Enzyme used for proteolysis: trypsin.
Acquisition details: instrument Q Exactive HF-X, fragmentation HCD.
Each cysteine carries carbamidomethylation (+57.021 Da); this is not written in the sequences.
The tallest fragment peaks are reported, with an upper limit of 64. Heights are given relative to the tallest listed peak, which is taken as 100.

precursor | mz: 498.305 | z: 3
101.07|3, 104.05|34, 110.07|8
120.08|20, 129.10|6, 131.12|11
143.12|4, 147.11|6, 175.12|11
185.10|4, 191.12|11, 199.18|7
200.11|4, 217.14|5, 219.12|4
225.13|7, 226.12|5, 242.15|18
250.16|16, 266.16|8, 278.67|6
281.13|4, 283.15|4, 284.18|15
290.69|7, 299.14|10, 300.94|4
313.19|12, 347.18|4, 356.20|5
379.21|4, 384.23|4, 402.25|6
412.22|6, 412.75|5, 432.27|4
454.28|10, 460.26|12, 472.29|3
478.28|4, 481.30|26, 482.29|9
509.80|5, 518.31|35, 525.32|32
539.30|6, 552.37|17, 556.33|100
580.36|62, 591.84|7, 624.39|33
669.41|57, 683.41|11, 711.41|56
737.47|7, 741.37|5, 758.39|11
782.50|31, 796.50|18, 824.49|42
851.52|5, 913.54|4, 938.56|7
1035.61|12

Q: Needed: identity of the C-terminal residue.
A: R, arginine.

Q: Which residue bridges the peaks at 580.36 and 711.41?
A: The spacing comes out at 131.05. That corresponds to methionine (M), residue mass 131.04.

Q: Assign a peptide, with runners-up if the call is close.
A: RPINVMLLGPQVR
Reliability: high, 99%

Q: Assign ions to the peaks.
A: 101.07 is imm. Q; 104.05 is imm. M; 175.12 is y1; 226.12 is int. PQ; 250.16 is y4++; 278.67 is y5++; 283.15 is int. GPQ; 290.69 is b5++; 356.20 is b6++; 402.25 is y3; 412.75 is b7++; 481.30 is b4; 539.30 is y5-NH3; 552.37 is a5; 556.33 is y5; 580.36 is b5; 669.41 is y6; 683.41 is a6; 711.41 is b6; 782.50 is y7; 796.50 is a7; 824.49 is b7; 913.54 is y8
Looks chimeric with: IQAFPSNIVAGIHK (3+, m/z 498.96): 147.11 is y1; 242.15 is b2; 284.18 is y2; 313.19 is b3; 454.28 is y4; 460.26 is b4; 525.32 is y5; 624.39 is y6; 737.47 is y7; 758.39 is b7; 851.52 is y8; 938.56 is y9; 1035.61 is y10